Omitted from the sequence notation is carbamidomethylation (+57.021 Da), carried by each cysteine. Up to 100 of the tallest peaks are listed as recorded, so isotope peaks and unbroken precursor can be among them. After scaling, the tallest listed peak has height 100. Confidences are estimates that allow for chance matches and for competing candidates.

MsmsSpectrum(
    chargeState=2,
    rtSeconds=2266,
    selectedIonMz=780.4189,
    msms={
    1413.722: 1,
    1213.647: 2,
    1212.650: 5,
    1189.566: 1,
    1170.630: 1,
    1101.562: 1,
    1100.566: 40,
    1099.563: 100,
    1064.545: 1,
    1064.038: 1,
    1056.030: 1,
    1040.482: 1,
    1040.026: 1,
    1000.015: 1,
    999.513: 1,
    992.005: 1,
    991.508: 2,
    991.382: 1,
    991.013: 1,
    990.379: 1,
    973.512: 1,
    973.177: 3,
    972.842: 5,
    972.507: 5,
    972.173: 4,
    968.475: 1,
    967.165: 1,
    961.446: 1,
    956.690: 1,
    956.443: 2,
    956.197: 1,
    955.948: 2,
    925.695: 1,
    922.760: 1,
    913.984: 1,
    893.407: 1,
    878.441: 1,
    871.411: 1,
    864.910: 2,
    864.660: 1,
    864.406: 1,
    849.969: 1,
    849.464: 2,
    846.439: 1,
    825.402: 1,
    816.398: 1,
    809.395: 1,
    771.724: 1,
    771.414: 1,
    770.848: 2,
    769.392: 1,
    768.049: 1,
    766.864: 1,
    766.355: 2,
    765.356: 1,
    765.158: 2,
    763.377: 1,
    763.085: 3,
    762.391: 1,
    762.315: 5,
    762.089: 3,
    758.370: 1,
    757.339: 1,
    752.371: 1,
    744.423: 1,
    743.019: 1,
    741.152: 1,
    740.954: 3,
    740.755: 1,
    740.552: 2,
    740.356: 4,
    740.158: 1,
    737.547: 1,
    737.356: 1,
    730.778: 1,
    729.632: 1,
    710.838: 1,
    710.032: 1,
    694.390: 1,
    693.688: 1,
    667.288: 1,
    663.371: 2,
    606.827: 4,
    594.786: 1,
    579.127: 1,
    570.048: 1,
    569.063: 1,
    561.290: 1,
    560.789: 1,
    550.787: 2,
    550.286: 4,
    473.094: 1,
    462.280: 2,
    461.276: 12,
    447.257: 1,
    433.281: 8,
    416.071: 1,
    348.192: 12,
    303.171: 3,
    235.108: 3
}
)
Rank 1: YALIPEEQIIDGAK (probable, 90%)
Molecular formula: C71H114N16O23
Theoretical neutral mass: 1558.8243 Da
Matched intensity: 64%
Order not shown by the fragments: Y1-A2, P5-E7, Q8-A13
Marked peaks: b(2) at 235.108 | b(3) at 348.192 | a(4) at 433.281 | b(4) at 461.276 | b(4) 13C at 462.280 | y(10)++ at 550.286 | y(10)++ 13C at 550.787 | y(11)++ at 606.827 | y(12)++ at 663.371 | y(7) at 744.423 | parent-H2O++ at 771.414 | y(10) at 1099.563 | y(10) 13C at 1100.566 | y(10) 13C2 at 1101.562 | y(11) at 1212.650 | y(11) 13C at 1213.647 | b(13) at 1413.722

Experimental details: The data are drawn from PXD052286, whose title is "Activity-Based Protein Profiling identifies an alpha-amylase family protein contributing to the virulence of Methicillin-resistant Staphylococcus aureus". Organism(s): Staphylococcus aureus. Sample details: strain: USA300 JE2; material: cells; medium: tryptic soy agar with 100 mM MgCl2; time: 24 h growth; extract: streptavidin enrichment of probe-labelled proteins. Digestion of the proteins employed trypsin. Mass spectrometer LTQ Orbitrap, fragmentation CID.